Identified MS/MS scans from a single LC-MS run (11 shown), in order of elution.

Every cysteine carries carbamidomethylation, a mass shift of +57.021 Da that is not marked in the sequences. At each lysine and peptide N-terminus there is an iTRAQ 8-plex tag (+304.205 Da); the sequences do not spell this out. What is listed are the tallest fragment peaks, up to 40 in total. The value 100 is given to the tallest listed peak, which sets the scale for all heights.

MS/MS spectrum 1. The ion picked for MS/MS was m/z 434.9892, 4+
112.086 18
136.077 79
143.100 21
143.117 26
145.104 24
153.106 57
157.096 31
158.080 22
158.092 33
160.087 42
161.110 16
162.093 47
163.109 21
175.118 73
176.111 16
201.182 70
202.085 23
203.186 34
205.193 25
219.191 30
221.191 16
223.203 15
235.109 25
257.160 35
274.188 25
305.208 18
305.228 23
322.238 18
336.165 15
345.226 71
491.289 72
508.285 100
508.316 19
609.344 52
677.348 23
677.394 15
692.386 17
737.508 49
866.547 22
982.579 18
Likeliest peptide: KEDM(ox)TYAVR
Conf.: almost certain
Peak identities: 112.086 immonium R-NH3, 136.077 immonium Y, 158.092 y1-NH3, 175.118 y1, 257.160 y2-NH3, 274.188 y2, 345.226 y3, 491.289 b3^2, 508.285 y4, 609.344 y5, 737.508 b1, 866.547 b2

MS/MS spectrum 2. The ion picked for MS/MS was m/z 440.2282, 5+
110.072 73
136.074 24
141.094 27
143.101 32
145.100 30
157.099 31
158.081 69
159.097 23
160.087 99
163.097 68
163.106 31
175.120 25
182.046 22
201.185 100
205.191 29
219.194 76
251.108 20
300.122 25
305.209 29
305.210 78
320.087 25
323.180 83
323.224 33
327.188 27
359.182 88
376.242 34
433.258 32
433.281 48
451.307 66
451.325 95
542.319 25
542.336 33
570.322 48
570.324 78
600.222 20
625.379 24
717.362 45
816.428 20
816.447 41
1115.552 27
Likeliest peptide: AGHM(ox)VPSDQGDM(ox)ALK
Conf.: highly likely
Peak identities: 110.072 immonium H, 305.210 intact tag, 320.087 internal GDM(ox), 359.182 b4^2, 376.242 b1, 451.325 y1, 542.336 a3, 570.324 b3, 600.222 internal PSDQGD, 717.362 b4, 816.428 b5, 1115.552 b8

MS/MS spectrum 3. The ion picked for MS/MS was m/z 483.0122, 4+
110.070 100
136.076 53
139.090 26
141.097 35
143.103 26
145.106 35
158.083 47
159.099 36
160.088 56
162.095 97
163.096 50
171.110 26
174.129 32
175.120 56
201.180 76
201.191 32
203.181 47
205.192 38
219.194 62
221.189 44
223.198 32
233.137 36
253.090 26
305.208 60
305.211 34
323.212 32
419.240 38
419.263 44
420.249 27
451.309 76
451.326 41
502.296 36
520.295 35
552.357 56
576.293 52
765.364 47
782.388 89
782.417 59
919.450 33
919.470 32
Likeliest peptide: NTFDHPYPTTK
Conf.: almost certain
Peak identities: 110.070 immonium H, 136.076 immonium Y, 305.208 intact tag, 419.263 b1, 451.326 y1, 502.296 b2-H2O, 520.295 b2, 552.357 y2, 765.364 b4-NH3, 782.388 b4, 919.450 b5

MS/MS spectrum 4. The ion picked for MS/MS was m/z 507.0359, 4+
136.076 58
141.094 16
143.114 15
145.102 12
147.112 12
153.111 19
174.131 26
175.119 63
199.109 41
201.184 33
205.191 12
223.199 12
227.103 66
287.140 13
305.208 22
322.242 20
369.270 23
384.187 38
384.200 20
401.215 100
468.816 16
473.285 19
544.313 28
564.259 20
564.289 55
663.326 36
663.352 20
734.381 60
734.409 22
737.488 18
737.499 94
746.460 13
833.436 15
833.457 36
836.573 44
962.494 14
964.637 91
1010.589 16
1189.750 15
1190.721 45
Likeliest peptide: KASDAEGDVAALNR
Conf.: highly likely
Peak identities: 175.119 y1, 473.285 y4, 544.313 y5, 737.499 b1

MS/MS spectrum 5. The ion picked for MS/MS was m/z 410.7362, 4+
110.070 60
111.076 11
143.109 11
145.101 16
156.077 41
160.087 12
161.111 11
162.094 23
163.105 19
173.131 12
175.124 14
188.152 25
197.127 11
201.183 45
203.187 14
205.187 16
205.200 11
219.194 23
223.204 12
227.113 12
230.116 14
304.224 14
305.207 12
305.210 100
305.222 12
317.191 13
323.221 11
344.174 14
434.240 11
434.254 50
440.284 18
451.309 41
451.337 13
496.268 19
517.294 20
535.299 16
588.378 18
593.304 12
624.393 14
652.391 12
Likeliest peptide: EELTQFHK
Conf.: highly likely
Peak identities: 110.070 immonium H, 434.254 b1, 535.299 a2, 588.378 y2

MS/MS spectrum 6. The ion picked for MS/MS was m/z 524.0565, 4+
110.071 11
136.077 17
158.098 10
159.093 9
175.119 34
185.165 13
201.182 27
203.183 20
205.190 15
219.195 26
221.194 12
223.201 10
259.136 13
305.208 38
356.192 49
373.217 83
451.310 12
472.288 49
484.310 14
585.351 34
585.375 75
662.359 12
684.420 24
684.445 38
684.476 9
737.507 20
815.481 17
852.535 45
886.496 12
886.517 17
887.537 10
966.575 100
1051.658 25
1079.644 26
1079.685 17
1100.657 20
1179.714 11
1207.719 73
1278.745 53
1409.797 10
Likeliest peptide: KDNIQAMVIVPTR
Conf.: highly likely
Peak identities: 175.119 y1, 259.136 y2-NH3, 356.192 y3-NH3, 373.217 y3, 472.288 y4, 585.375 y5, 684.445 y6, 737.507 b1, 815.481 y7, 852.535 b2, 886.517 y8, 966.575 b3, 1079.685 b4, 1207.719 b5, 1278.745 b6, 1409.797 b7

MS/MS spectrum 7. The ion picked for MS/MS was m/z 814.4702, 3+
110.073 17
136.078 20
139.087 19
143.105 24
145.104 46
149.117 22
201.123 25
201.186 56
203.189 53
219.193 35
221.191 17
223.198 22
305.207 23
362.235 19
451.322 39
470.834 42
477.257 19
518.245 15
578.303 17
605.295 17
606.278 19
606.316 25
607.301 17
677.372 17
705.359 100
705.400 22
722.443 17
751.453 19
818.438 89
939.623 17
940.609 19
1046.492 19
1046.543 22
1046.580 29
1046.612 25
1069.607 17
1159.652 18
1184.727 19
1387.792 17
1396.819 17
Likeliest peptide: GDEVIVELVENGKK
Conf.: highly likely
Peak identities: 362.235 b1, 451.322 y1, 477.257 b2, 578.303 a3, 705.359 b4, 1046.580 b7, 1159.652 b8

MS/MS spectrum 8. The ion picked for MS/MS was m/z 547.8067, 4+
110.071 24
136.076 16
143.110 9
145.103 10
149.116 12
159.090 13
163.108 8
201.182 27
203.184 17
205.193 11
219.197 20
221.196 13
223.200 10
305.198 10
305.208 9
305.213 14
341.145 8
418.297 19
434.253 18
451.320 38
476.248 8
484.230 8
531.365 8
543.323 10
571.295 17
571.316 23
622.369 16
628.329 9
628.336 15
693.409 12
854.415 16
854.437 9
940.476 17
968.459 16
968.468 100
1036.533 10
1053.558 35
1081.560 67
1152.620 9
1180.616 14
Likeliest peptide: EHGPENIVMAIAGNK
Conf.: almost certain
Peak identities: 110.071 immonium H, 305.213 intact tag, 341.145 internal PEN, 434.253 b1, 451.320 y1, 543.323 a2, 571.316 b2, 628.336 b3, 693.409 y4, 854.437 b5, 940.476 a6, 968.468 b6, 1053.558 a7, 1081.560 b7, 1180.616 b8

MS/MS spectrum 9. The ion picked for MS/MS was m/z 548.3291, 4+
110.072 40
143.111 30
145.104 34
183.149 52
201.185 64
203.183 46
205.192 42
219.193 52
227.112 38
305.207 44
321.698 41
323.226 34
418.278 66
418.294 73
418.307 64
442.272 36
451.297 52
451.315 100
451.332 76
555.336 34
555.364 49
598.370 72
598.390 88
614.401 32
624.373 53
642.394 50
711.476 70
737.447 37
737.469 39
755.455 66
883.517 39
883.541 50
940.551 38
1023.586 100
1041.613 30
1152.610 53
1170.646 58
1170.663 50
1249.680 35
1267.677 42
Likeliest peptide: IHSIQGTEPLVLFK
Conf.: almost certain
Peak identities: 110.072 immonium H, 321.698 b3^2, 418.294 b1, 442.272 b5^2, 451.315 y1, 555.364 b2, 598.390 y2, 614.401 a3, 624.373 b3-H2O, 642.394 b3, 711.476 y3, 737.469 b4-H2O, 883.541 b5, 940.551 b6, 1023.586 b7-H2O, 1041.613 b7, 1152.610 b8-H2O, 1170.646 b8, 1249.680 b9-H2O, 1267.677 b9

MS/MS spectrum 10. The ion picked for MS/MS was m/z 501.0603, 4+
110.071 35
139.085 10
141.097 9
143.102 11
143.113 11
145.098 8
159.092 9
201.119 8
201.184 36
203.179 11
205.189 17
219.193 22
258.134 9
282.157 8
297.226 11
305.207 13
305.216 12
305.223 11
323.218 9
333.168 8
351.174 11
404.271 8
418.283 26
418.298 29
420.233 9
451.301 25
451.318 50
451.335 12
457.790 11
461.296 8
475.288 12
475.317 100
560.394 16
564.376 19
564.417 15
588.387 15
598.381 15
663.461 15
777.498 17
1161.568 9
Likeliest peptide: LGIEGLSLHNVLK
Conf.: almost certain
Peak identities: 110.071 immonium H, 418.298 b1, 451.318 y1, 457.790 y5^2, 475.317 b2, 663.461 y3, 777.498 y4

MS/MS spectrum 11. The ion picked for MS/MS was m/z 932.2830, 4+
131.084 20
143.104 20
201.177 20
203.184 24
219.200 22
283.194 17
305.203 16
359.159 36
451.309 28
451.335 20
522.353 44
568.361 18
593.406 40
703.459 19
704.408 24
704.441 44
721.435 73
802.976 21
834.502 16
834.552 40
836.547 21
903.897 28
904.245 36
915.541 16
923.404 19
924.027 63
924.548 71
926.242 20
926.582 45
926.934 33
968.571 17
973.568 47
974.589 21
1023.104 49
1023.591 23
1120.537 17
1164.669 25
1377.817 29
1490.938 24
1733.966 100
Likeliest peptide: VKAEVQNLGGELVVSGVDSAMSLIQAAK
Conf.: highly likely
Peak identities: 451.309 y1, 522.353 y2, 568.361 b5^2, 704.408 y4-NH3, 721.435 y4, 802.976 b10^2, 924.027 b12^2, 973.568 b13^2, 1023.104 b14^2, 1377.817 b7, 1733.966 b11

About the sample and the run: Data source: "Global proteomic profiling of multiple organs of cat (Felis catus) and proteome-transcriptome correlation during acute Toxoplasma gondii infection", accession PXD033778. Origin (species): Felis catus. Conditions of this sample: time: 7 days post-infection. Digestion: trypsin. Measurements were performed with TripleTOF 5600 as the instrument.